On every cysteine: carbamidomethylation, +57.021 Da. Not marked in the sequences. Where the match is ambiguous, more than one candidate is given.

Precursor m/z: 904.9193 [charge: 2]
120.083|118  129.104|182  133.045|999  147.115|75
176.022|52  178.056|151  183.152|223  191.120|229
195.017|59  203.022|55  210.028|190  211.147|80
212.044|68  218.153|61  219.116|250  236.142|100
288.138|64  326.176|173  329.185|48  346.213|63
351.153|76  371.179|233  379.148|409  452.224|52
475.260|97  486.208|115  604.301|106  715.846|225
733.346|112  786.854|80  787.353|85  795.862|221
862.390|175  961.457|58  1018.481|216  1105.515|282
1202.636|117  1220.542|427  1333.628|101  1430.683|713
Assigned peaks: y1 +K at 147.12, y2 +A at 218.15, y3 +Q at 346.21, y4 +E at 475.26, y5 +E at 604.30, y6 +E at 733.35, y7 +E at 862.39, y8 +V at 961.46, y9 +G at 1018.48, y10 +S at 1105.52, y11 +D at 1220.54, y12 +I at 1333.63, y13 +P at 1430.68, y13^2 at 715.85, y14^2 +C at 795.86, b2 +AF at 219.12, b3 +C at 379.15, y1-18 at 129.10, y3-17 at 329.19, y14-18^2 at 786.85, y14-17^2 at 787.35, a2 at 191.12, a3 at 351.15, internal-PI-28 at 183.15, internal-PI at 211.15, internal-PID at 326.18, internal-CPI at 371.18, internal-CPID at 486.21, Imm-F at 120.08, Imm-C(cam) at 133.05
What it could be:
1) AFCPIDSGVEEEEQAK - 0.90
Modified residues: only the fixed ones
Calculated monoisotopic mass: 1807.7934 Da
Mass error: +16.9 ppm
Intensity explained: 87%
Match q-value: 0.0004
From protein: RIKEN cDNA 4930407I10 gene (4930407I10Rik, D3Z5T8)
Location: 301-316
Protein's organism: Mus musculus
Order not fixed by the main ion series: A1-F2

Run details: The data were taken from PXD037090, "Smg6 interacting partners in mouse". Source organism: Mus musculus. Enzyme: trypsin. Acquired on LTQ Orbitrap Elite with HCD.